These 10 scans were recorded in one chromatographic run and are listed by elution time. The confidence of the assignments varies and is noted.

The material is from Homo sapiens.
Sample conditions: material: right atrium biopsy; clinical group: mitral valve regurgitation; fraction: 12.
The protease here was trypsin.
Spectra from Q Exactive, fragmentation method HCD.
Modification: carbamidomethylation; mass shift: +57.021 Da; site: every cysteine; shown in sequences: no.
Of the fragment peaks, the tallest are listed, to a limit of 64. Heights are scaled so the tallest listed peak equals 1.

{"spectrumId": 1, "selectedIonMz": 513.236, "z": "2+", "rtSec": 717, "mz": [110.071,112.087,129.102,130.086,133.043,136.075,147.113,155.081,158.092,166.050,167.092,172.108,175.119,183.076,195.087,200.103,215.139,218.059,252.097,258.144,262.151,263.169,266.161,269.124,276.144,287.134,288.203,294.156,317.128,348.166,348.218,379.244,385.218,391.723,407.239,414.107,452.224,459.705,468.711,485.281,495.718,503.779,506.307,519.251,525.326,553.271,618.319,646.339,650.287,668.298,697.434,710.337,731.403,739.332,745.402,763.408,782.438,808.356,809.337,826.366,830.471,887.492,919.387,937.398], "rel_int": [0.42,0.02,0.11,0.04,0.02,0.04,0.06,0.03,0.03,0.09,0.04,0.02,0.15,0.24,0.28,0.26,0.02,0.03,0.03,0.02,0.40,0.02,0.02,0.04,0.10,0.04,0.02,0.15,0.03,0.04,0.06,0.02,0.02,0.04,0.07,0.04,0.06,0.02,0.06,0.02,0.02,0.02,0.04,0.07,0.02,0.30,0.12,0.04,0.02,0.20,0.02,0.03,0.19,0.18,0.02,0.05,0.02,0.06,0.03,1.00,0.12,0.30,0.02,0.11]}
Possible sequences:
#1 AQSADTSW[Trp->Kynurenin]R (prob. 0.90)
Calculated mass: 1024.4574 Da; Bonds covered: 6 of 8; Measured neutral mass: 1024.457 Da
Peak labels:
| m/z | ion |
|---|---|
| 175.119 | y1 +R |
| 452.224 | y3 +SW[Trp->Kynurenin] |
| 553.271 | y4 +T |
| 668.298 | y5 +D |
| 739.332 | y6 +A |
| 826.366 | y7 +S |
| 200.103 | b2 +AQ |
| 287.134 | b3 +S |
| 158.092 | y1-17 |
| 348.166 | y2-17 |
| 650.287 | y5-18 |
| 808.356 | y7-18 |
| 809.337 | y7-17 |
| 937.398 | y8-17 |
| 468.711 | y8-18(2+) |
| 183.076 | b2-17 |
| 269.124 | b3-18 |
| 172.108 | a2 |
| 112.087 | immonium R-17 |

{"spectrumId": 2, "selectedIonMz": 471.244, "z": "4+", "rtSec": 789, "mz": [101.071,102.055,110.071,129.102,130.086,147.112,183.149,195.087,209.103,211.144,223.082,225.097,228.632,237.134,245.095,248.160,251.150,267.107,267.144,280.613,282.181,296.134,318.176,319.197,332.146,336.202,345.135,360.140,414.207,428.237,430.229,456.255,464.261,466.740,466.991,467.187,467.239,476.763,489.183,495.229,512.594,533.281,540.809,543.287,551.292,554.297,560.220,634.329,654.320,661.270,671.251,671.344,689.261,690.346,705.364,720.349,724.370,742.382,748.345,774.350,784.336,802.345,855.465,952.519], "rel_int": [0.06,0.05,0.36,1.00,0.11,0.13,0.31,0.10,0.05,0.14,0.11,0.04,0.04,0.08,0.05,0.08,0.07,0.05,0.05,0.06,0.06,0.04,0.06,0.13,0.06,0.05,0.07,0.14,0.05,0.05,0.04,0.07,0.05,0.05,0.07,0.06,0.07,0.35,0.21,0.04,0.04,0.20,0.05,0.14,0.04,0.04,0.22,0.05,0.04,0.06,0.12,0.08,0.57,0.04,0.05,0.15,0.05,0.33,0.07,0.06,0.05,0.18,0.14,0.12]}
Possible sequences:
#1 [Formyl]-GHHEAEIKPLAQSHATK (prob. 0.45)
#2 [Formyl]-GHHEAELKPLAQSHATK (prob. 0.45)
The I/L forms fit the peaks equally well.
Measured neutral mass: 1880.947 Da
Peak labels (first sequence):
| m/z | ion |
|---|---|
| 147.112 | y1 +K |
| 248.160 | y2 +T |
| 319.197 | y3 +A |
| 456.255 | y4 +H |
| 228.632 | y4(2+) |
| 543.287 | y5 +S |
| 671.344 | y6 +Q |
| 742.382 | y7 +A |
| 855.465 | y8 +L |
| 428.237 | y8(2+) |
| 952.519 | y9 +P |
| 476.763 | y9(2+) |
| 318.176 | y9(3+) |
| 540.809 | y10(2+) +K |
| 223.082 | b2 +[Formyl]-GH |
| 360.140 | b3 +H |
| 489.183 | b4 +E |
| 245.095 | b4(2+) |
| 560.220 | b5 +A |
| 280.613 | b5(2+) |
| 689.261 | b6 +E |
| 345.135 | b6(2+) |
| 802.345 | b7 +I |
| 129.102 | y1-18 |
| 130.086 | y1-17 |
| 654.320 | y6-17 |
| 724.370 | y7-18 |
| 671.251 | b6-18 |
| 784.336 | b7-18 |
| 195.087 | a2 |
| 332.146 | a3 |
| 661.270 | a6 |
| 774.350 | a7 |
| 466.740 | precursor-18(4+) |
| 466.991 | precursor-17(4+) |
| 183.149 | internal PL-28 |
| 209.103 | internal HA |
| 211.144 | internal PL |
| 225.097 | internal SH |
| 267.107 | internal HE |
| 282.181 | internal PLA |
| 296.134 | internal SHA |
| 467.187 | internal HEAE |
| 634.329 | internal PLAQSH |
| 101.071 | immonium Q |
| 102.055 | immonium E |
| 110.071 | immonium H |
| 467.239 | precursor-17(4+) M+1 |

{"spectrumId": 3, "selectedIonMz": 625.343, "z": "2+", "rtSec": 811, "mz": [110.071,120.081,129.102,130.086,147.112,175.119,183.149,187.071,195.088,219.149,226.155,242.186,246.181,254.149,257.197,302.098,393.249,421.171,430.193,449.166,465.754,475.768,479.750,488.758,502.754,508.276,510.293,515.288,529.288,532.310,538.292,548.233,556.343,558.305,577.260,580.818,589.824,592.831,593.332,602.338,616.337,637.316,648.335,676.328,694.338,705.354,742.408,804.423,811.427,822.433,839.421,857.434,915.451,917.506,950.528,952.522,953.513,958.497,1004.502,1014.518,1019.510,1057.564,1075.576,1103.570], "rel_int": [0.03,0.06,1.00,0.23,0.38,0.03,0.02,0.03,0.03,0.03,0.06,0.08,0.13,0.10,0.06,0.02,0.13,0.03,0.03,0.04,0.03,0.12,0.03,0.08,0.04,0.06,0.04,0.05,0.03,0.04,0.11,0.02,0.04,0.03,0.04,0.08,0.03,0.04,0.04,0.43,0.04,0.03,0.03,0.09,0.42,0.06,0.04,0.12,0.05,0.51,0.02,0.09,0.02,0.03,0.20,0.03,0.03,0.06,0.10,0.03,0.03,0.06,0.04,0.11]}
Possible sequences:
#1 AS[Formyl]IKKGEDFVK (prob. 0.80)
#2 [Formyl]-ASIKKGEDFVK (prob. 0.05)
Too few site-determining ions to place the modification firmly.
Measured neutral mass: 1248.671 Da
Peak labels (first sequence):
| m/z | ion |
|---|---|
| 147.112 | y1 +K |
| 246.181 | y2 +V |
| 393.249 | y3 +F |
| 508.276 | y4 +D |
| 637.316 | y5 +E |
| 694.338 | y6 +G |
| 822.433 | y7 +K |
| 950.528 | y8 +K |
| 475.768 | y8(2+) |
| 532.310 | y9(2+) +I |
| 589.824 | y10(2+) +S[Formyl] |
| 187.071 | b2 +AS[Formyl] |
| 556.343 | b5 +IKK |
| 742.408 | b7 +GE |
| 857.434 | b8 +D |
| 1004.502 | b9 +F |
| 502.754 | b9(2+) |
| 1103.570 | b10 +V |
| 129.102 | y1-18 |
| 130.086 | y1-17 |
| 676.328 | y6-18 |
| 804.423 | y7-18 |
| 580.818 | y10-18(2+) |
| 839.421 | b8-18 |
| 1075.576 | a10 |
| 616.337 | precursor-18(2+) |
| 242.186 | internal IK |
| 257.197 | internal KK |
| 302.098 | internal GED |
| 430.193 | internal KGED |
| 449.166 | internal GEDF |
| 120.081 | immonium F |

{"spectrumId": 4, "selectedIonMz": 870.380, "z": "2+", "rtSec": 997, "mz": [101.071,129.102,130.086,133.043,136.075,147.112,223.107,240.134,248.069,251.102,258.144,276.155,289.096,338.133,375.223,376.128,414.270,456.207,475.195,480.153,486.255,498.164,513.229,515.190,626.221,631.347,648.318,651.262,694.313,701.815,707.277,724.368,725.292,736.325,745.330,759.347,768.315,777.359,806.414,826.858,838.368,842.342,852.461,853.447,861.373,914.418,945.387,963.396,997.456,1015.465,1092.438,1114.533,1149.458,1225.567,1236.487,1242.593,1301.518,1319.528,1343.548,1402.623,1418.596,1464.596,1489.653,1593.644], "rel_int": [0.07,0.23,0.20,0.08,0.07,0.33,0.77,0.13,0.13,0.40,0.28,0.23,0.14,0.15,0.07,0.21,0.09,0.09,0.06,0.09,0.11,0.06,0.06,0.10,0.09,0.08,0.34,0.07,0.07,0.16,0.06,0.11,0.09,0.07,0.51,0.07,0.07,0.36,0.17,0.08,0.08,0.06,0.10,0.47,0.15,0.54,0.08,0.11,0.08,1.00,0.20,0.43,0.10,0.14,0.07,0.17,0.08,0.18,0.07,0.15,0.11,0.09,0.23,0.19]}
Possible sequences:
#1 SYSCQVTHEGST[Formyl]VEK (prob. 0.80)
#2 SYSCQVTHEGS[Formyl]TVEK (prob. 0.05)
Too few site-determining ions to place the modification firmly.
Measured neutral mass: 1738.745 Da
Peak labels (first sequence):
| m/z | ion |
|---|---|
| 147.112 | y1 +K |
| 276.155 | y2 +E |
| 375.223 | y3 +V |
| 648.318 | y6 +GST[Formyl] |
| 777.359 | y7 +E |
| 914.418 | y8 +H |
| 1015.465 | y9 +T |
| 1114.533 | y10 +V |
| 1242.593 | y11 +Q |
| 1402.623 | y12 +C |
| 701.815 | y12(2+) |
| 1489.653 | y13 +S |
| 745.330 | y13(2+) |
| 826.858 | y14(2+) +Y |
| 251.102 | b2 +SY |
| 338.133 | b3 +S |
| 498.164 | b4 +C |
| 626.221 | b5 +Q |
| 725.292 | b6 +V |
| 963.396 | b8 +TH |
| 1092.438 | b9 +E |
| 1149.458 | b10 +G |
| 1236.487 | b11 +S |
| 1464.596 | b13 +T[Formyl]V |
| 1593.644 | b14 +E |
| 129.102 | y1-18 |
| 130.086 | y1-17 |
| 258.144 | y2-18 |
| 486.255 | y4-18 |
| 759.347 | y7-18 |
| 997.456 | y9-18 |
| 1225.567 | y11-17 |
| 736.325 | y13-18(2+) |
| 480.153 | b4-18 |
| 707.277 | b6-18 |
| 945.387 | b8-18 |
| 223.107 | a2 |
| 861.373 | precursor-18(2+) |
| 248.069 | internal SC |
| 289.096 | internal CQ |
| 376.128 | internal SCQ |
| 475.195 | internal SCQV |
| 101.071 | immonium Q |
| 133.043 | immonium C(cam) |
| 136.075 | immonium Y |

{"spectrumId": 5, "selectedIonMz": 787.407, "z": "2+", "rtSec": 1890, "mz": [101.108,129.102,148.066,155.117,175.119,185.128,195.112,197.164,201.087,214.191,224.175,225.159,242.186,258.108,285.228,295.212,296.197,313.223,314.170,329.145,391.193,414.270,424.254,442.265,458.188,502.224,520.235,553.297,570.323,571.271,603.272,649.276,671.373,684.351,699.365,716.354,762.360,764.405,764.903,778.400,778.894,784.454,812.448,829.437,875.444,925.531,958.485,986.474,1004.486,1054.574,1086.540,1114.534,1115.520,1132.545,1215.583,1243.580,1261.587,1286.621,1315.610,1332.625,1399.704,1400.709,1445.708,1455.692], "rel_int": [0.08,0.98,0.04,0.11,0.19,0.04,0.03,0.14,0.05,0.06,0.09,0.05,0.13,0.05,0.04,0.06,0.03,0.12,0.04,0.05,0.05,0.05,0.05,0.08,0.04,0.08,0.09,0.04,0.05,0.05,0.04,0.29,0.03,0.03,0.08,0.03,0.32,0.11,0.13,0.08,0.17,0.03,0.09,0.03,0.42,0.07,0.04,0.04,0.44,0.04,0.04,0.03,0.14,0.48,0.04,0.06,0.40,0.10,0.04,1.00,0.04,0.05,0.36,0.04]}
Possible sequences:
#1 KLAEQELIET[Formyl]SER (prob. 0.85)
#2 KLAEQELIETS[Formyl]ER (prob. 0.05)
Too few site-determining ions to place the modification firmly.
Calculated mass: 1572.7995 Da; Bonds covered: 11 of 12; Measured neutral mass: 1572.799 Da
Peak labels (first sequence):
| m/z | ion |
|---|---|
| 175.119 | y1 +R |
| 391.193 | y3 +SE |
| 520.235 | y4 +T[Formyl] |
| 649.276 | y5 +E |
| 762.360 | y6 +I |
| 875.444 | y7 +L |
| 1004.486 | y8 +E |
| 1132.545 | y9 +Q |
| 1261.587 | y10 +E |
| 1332.625 | y11 +A |
| 1445.708 | y12 +L |
| 242.186 | b2 +KL |
| 313.223 | b3 +A |
| 442.265 | b4 +E |
| 570.323 | b5 +Q |
| 699.365 | b6 +E |
| 812.448 | b7 +L |
| 925.531 | b8 +I |
| 1054.574 | b9 +E |
| 502.224 | y4-18 |
| 986.474 | y8-18 |
| 1114.534 | y9-18 |
| 1115.520 | y9-17 |
| 1243.580 | y10-18 |
| 224.175 | b2-18 |
| 225.159 | b2-17 |
| 295.212 | b3-18 |
| 296.197 | b3-17 |
| 424.254 | b4-18 |
| 553.297 | b5-17 |
| 101.108 | a1 |
| 214.191 | a2 |
| 285.228 | a3 |
| 414.270 | a4 |
| 671.373 | a6 |
| 784.454 | a7 |
| 778.400 | precursor-18(2+) |
| 778.894 | precursor-17(2+) |
| 185.128 | internal LA |
| 201.087 | internal AE |
| 258.108 | internal EQ |
| 314.170 | internal LAE |
| 329.145 | internal AEQ |
| 458.188 | internal AEQE |

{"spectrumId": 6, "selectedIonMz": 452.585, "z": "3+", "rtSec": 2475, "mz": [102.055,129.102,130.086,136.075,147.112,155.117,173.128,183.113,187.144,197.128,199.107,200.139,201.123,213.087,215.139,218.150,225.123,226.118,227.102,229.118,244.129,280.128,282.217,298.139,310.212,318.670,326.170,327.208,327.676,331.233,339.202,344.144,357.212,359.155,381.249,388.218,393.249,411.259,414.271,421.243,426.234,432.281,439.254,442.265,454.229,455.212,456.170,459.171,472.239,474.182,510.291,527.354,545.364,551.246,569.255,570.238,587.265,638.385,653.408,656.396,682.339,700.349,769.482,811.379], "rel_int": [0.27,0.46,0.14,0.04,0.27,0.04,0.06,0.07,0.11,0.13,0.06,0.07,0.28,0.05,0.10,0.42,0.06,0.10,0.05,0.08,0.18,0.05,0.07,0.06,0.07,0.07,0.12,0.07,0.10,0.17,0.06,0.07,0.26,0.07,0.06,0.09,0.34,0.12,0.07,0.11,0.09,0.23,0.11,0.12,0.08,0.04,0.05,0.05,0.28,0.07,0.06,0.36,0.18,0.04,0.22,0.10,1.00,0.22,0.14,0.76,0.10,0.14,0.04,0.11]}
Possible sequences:
#1 KDIDDLE[Dehydrated]LTLAK (prob. 0.85)
#2 KDIDDLELT[Dehydrated]LAK (prob. 0.05)
Too few site-determining ions to place the modification firmly.
Calculated mass: 1354.7344 Da; Bonds covered: 10 of 11; Measured neutral mass: 1354.733 Da
Peak labels (first sequence):
| m/z | ion |
|---|---|
| 147.112 | y1 +K |
| 218.150 | y2 +A |
| 331.233 | y3 +L |
| 432.281 | y4 +T |
| 545.364 | y5 +L |
| 656.396 | y6 +E[Dehydrated] |
| 769.482 | y7 +L |
| 244.129 | b2 +KD |
| 357.212 | b3 +I |
| 472.239 | b4 +D |
| 587.265 | b5 +D |
| 700.349 | b6 +L |
| 811.379 | b7 +E[Dehydrated] |
| 129.102 | y1-18 |
| 130.086 | y1-17 |
| 200.139 | y2-18 |
| 201.123 | y2-17 |
| 414.271 | y4-18 |
| 527.354 | y5-18 |
| 638.385 | y6-18 |
| 226.118 | b2-18 |
| 227.102 | b2-17 |
| 339.202 | b3-18 |
| 454.229 | b4-18 |
| 455.212 | b4-17 |
| 569.255 | b5-18 |
| 570.238 | b5-17 |
| 682.339 | b6-18 |
| 187.144 | internal LT-28 |
| 197.128 | internal LE[Dehydrated]-28 |
| 215.139 | internal LT |
| 225.123 | internal LE[Dehydrated] |
| 229.118 | internal DI |
| 326.170 | internal E[Dehydrated]LT |
| 344.144 | internal DID |
| 439.254 | internal LE[Dehydrated]LT |
| 459.171 | internal DIDD |

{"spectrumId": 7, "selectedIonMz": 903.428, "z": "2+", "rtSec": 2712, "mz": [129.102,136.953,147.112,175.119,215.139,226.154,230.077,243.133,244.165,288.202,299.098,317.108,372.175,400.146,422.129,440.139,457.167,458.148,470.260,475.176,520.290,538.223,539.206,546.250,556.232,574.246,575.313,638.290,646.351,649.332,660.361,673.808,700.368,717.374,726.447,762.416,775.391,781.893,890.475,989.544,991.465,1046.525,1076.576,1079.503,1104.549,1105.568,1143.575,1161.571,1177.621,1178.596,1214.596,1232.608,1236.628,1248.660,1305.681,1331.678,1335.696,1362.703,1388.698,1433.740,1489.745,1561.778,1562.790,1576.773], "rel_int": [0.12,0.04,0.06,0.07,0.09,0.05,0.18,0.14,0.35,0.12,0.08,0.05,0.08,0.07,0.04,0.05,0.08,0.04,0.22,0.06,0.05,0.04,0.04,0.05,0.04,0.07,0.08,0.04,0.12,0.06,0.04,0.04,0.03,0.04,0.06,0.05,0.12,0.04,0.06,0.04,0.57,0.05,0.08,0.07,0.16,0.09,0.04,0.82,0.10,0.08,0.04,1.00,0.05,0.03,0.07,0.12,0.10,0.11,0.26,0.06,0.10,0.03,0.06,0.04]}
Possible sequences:
#1 NN[Deamidated]STGVAGLSEEASAELR (prob. 0.70)
#2 N[Deamidated]NSTGVAGLSEEASAELR (prob. 0.30)
Too few site-determining ions to place the modification firmly.
Measured neutral mass: 1804.841 Da
Peak labels (first sequence):
| m/z | ion |
|---|---|
| 175.119 | y1 +R |
| 288.202 | y2 +L |
| 575.313 | y5 +SAE |
| 646.351 | y6 +A |
| 775.391 | y7 +E |
| 991.465 | y9 +SE |
| 1104.549 | y10 +L |
| 1161.571 | y11 +G |
| 1232.608 | y12 +A |
| 1331.678 | y13 +V |
| 1388.698 | y14 +G |
| 1489.745 | y15 +T |
| 1576.773 | y16 +S |
| 230.077 | b2 +NN[Deamidated] |
| 317.108 | b3 +S |
| 475.176 | b5 +TG |
| 574.246 | b6 +V |
| 1214.596 | y12-18 |
| 299.098 | b3-18 |
| 400.146 | b4-18 |
| 457.167 | b5-18 |
| 458.148 | b5-17 |
| 556.232 | b6-18 |
| 546.250 | a6 |
| 215.139 | internal EL-28 |
| 243.133 | internal EL |

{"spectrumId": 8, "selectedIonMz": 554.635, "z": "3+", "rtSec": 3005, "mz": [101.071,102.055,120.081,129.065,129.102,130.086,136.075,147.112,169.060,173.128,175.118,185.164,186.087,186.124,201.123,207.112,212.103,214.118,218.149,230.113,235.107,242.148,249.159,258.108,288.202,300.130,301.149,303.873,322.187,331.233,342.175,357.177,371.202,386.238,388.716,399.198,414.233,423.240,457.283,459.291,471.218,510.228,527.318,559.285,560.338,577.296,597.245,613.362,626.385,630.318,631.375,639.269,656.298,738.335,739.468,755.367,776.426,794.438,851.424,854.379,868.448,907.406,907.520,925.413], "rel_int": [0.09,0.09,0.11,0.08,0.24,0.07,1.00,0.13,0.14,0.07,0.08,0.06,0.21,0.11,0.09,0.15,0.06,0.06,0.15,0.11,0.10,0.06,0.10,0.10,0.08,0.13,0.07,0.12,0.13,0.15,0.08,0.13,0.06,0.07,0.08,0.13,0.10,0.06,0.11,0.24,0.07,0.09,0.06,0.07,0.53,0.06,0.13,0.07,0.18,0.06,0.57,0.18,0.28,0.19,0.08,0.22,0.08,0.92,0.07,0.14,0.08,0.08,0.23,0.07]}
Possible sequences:
#1 GQNVQ[Deamidated]QVIYATGALAK (prob. 0.65)
#2 GQNVQQ[Deamidated]VIYATGALAK (prob. 0.30)
Too few site-determining ions to place the modification firmly.
Measured neutral mass: 1660.883 Da
Peak labels (first sequence):
| m/z | ion |
|---|---|
| 147.112 | y1 +K |
| 218.149 | y2 +A |
| 331.233 | y3 +L |
| 459.291 | y5 +GA |
| 560.338 | y6 +T |
| 631.375 | y7 +A |
| 794.438 | y8 +Y |
| 907.520 | y9 +I |
| 186.087 | b2 +GQ |
| 300.130 | b3 +N |
| 399.198 | b4 +V |
| 656.298 | b6 +Q[Deamidated]Q |
| 755.367 | b7 +V |
| 868.448 | b8 +I |
| 129.102 | y1-18 |
| 130.086 | y1-17 |
| 201.123 | y2-17 |
| 613.362 | y7-18 |
| 776.426 | y8-18 |
| 388.716 | y8-18(2+) |
| 169.060 | b2-17 |
| 510.228 | b5-18 |
| 639.269 | b6-17 |
| 738.335 | b7-17 |
| 851.424 | b8-17 |
| 371.202 | a4 |
| 129.065 | internal GA |
| 186.124 | internal NV-28 |
| 207.112 | internal YA-28 |
| 212.103 | internal ATG-18 |
| 214.118 | internal NV |
| 230.113 | internal ATG |
| 235.107 | internal YA |
| 242.148 | internal GAL |
| 258.108 | internal Q[Deamidated]Q |
| 301.149 | internal ATGA |
| 342.175 | internal QNV |
| 357.177 | internal VQ[Deamidated]Q |
| 471.218 | internal QNVQ[Deamidated] |
| 101.071 | immonium Q |
| 136.075 | immonium Y |

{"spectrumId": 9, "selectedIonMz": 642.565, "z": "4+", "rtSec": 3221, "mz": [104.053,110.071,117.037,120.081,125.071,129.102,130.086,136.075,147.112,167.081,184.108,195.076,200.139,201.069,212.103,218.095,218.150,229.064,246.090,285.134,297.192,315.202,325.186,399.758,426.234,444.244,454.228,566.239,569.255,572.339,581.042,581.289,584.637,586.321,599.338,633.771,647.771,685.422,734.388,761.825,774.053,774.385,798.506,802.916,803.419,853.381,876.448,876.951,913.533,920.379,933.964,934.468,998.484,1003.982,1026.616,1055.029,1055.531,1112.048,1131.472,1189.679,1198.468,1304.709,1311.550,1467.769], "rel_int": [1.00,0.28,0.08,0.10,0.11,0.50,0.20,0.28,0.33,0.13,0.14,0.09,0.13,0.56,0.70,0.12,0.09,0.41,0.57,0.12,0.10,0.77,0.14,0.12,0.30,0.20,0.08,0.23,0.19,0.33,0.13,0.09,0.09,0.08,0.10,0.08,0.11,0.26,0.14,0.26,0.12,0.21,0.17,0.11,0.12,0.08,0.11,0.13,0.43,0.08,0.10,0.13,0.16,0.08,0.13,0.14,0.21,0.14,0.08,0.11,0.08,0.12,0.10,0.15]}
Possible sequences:
#1 MNPNLEDFHYDYIDLLKEPAK with an M+2 precursor (prob. 0.99)
Calculated mass: 2564.2257 Da; Bonds covered: 19 of 20; Measured neutral mass: 2566.231 Da (M+2 peak)
Peak labels:
| m/z | ion |
|---|---|
| 147.112 | y1 +K |
| 218.150 | y2 +A |
| 315.202 | y3 +P |
| 444.244 | y4 +E |
| 572.339 | y5 +K |
| 685.422 | y6 +L |
| 798.506 | y7 +L |
| 399.758 | y7(2+) |
| 913.533 | y8 +D |
| 1026.616 | y9 +I |
| 1189.679 | y10 +Y |
| 1304.709 | y11 +D |
| 1467.769 | y12 +Y |
| 734.388 | y12(2+) |
| 802.916 | y13(2+) +H |
| 876.448 | y14(2+) +F |
| 584.637 | y14(3+) |
| 933.964 | y15(2+) +D |
| 998.484 | y16(2+) +E |
| 1055.029 | y17(2+) +L |
| 1112.048 | y18(2+) +N |
| 774.053 | y19(3+) +P |
| 246.090 | b2 +MN |
| 129.102 | y1-18 |
| 130.086 | y1-17 |
| 200.139 | y2-18 |
| 297.192 | y3-18 |
| 426.234 | y4-18 |
| 229.064 | b2-17 |
| 218.095 | a2 |
| 184.108 | internal NP-28 |
| 212.103 | internal NP |
| 285.134 | internal FH |
| 325.186 | internal PNL |
| 454.228 | internal PNLE |
| 569.255 | internal PNLED |
| 104.053 | immonium M |
| 110.071 | immonium H |
| 120.081 | immonium F |
| 136.075 | immonium Y |
| 774.385 | y19(3+) M+1 |
| 803.419 | y13(2+) M+1 |
| 876.951 | y14(2+) M+1 |
| 934.468 | y15(2+) M+1 |
| 1055.531 | y17(2+) M+1 |

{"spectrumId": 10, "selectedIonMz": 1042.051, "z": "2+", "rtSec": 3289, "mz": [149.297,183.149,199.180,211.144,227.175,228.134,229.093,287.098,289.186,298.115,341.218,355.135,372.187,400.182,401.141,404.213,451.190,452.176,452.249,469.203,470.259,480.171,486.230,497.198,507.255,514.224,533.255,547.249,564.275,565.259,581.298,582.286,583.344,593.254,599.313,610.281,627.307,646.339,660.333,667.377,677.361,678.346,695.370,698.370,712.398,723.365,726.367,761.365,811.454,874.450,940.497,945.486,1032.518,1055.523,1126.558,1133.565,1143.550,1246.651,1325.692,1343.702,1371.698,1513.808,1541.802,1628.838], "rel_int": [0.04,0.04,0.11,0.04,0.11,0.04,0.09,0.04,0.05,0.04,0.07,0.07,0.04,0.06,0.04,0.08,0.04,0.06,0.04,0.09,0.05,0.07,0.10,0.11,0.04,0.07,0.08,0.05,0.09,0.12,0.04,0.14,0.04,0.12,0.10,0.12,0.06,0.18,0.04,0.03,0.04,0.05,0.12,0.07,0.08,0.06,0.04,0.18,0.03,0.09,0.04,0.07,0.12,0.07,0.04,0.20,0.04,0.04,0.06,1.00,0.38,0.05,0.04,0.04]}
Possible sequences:
#1 ILNNS[Formyl]GLPITSAIDLEDAAK (prob. 0.45)
#2 none of these (prob. 0.55)
Measured neutral mass: 2082.087 Da
Peak labels:
| m/z | ion |
|---|---|
| 289.186 | y3 +AAK |
| 404.213 | y4 +D |
| 533.255 | y5 +E |
| 646.339 | y6 +L |
| 761.365 | y7 +D |
| 874.450 | y8 +I |
| 945.486 | y9 +A |
| 1032.518 | y10 +S |
| 1133.565 | y11 +T |
| 1246.651 | y12 +I |
| 1343.702 | y13 +P |
| 1513.808 | y15 +GL |
| 1628.838 | y16 +S[Formyl] |
| 227.175 | b2 +IL |
| 341.218 | b3 +N |
| 627.307 | b6 +NS[Formyl]G |
| 1325.692 | y13-18 |
| 610.281 | b6-17 |
| 723.365 | b7-17 |
| 199.180 | a2 |
| 599.313 | a6 |
| 183.149 | internal LP-28 |
| 211.144 | internal LP |
| 228.134 | internal LN |
| 229.093 | internal NN |
| 287.098 | internal NS[Formyl]G |
| 400.182 | internal NS[Formyl]GL |
| 401.141 | internal NNS[Formyl]G |
| 470.259 | internal PITSA |
| 583.344 | internal PITSAI |